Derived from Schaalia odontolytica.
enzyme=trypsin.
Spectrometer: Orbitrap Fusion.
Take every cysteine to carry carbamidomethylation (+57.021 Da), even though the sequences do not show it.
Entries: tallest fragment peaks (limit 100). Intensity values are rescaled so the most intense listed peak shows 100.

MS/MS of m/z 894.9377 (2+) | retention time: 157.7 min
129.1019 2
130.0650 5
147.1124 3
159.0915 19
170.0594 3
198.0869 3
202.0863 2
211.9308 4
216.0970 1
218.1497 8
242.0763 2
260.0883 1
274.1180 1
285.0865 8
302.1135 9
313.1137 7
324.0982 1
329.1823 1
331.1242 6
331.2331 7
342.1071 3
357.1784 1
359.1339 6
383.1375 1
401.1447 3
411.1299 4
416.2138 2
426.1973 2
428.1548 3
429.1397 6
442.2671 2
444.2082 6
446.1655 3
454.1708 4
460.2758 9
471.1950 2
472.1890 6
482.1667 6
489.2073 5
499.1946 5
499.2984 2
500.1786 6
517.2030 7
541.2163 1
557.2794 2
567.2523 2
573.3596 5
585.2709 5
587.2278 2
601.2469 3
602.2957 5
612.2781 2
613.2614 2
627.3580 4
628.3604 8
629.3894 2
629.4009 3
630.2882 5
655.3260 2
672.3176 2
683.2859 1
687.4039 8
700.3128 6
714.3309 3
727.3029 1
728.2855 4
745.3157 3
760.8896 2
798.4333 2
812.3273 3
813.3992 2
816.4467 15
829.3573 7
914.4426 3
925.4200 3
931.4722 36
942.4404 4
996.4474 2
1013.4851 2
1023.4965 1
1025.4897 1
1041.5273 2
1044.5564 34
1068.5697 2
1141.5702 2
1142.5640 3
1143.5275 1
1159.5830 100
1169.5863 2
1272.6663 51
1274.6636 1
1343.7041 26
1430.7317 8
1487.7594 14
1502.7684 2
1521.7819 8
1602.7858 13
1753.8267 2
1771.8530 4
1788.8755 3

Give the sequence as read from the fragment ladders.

Precursor m/z = 894.9377, charge = 2+, neutral mass = 1787.861 Da.

Stepping through the y ions from the C-terminus, beginning from water plus a proton (19.018):
y1 147.1124: +128.0946 = K
y2 218.1497: +71.0373 = A
y3 331.2331: +113.0834 = L/I
y4 460.2758: +129.0427 = E
y5 573.3596: +113.0838 = L/I
y6 687.4039: +114.0443 = N
y7 816.4467: +129.0428 = E
y8 931.4722: +115.0255 = D
y9 1044.5564: +113.0842 = L/I
y10 1159.5830: +115.0266 = D
y11 1272.6663: +113.0833 = L/I
y12 1343.7041: +71.0378 = A
y13 1430.7317: +87.0276 = S
y14 1487.7594: +57.0277 = G
y15 1602.7858: +115.0264 = D
Delta (MH+ - last y): 186.08 = W

b series, N-terminal residue first, counted from a proton (1.007):
b2 302.1135: +301.1062 = a gap consistent with D + W
b3 359.1339: +57.0204 = G
b4 446.1655: +87.0316 = S
b5 517.2030: +71.0375 = A
b6 630.2882: +113.0852 = L/I
b7 745.3157: +115.0275 = D

Matched peptide: WDGSAIDLDENLEIAK. Calculated mass: 1787.858 Da. The steps do not tell L from I, so the letters chosen there are not shown by the ladders.

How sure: confident, 99%
Fragment assignments: 147.1124 y1, 218.1497 y2, 331.2331 y3, 460.2758 y4, 573.3596 y5, 687.4039 y6, 816.4467 y7, 931.4722 y8, 1044.5564 y9, 1159.5830 y10, 1272.6663 y11, 1343.7041 y12, 1430.7317 y13, 1487.7594 y14, 1602.7858 y15, 302.1135 b2, 359.1339 b3, 446.1655 b4, 517.2030 b5, 630.2882 b6, 745.3157 b7, 129.1019 y1-H2O, 442.2671 y4-H2O, 798.4333 y7-H2O, 914.4426 y8-NH3, 1141.5702 y10-H2O, 1142.5640 y10-NH3, 428.1548 b4-H2O, 499.1946 b5-H2O, 612.2781 b6-H2O, 727.3029 b7-H2O, 274.1180 a2, 489.2073 a5, 602.2957 a6, 198.0869 GSA-H2O internal, 216.0970 GSA internal, 242.0763 DGS-H2O internal, 260.0883 DGS internal, 329.1823 GSAI internal, 331.1242 DGSA internal, 357.1784 ENL internal, 159.0915 imm. W